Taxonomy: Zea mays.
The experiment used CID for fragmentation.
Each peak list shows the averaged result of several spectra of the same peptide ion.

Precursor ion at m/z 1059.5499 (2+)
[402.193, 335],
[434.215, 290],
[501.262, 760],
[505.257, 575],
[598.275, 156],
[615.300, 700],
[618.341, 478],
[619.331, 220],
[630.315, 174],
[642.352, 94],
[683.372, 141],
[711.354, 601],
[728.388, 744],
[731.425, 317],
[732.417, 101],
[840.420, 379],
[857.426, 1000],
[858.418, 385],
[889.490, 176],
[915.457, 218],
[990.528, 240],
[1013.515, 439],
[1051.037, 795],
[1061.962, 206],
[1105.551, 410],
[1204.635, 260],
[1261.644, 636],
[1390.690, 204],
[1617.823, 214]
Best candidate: VSTNVNLEGVDTSAILAEASK
Match confidence: 0.99
Other possibilities: nothing close
Chemical formula: C89H152N24O35
Calculated monoisotopic mass: 2117.0852 Da
Intensity explained: 87%
Bonds covered: 13 of 20
Peak labels: y4 at 434.215, y5 at 505.257, y6 at 618.341, y7 at 731.425, y9 at 889.490, y10 at 990.528, y11 at 1105.551, y12 at 1204.635, y13 at 1261.644, y14 at 1390.690, y16 at 1617.823, b4 at 402.193, b5 at 501.262, b6 at 615.300, b7 at 728.388, b8 at 857.426, b10 at 1013.515, b6-NH3 at 598.275, b7-NH3 at 711.354, precursor-NH3²⁺ at 1051.037, y7+i at 732.417, b8+i at 858.418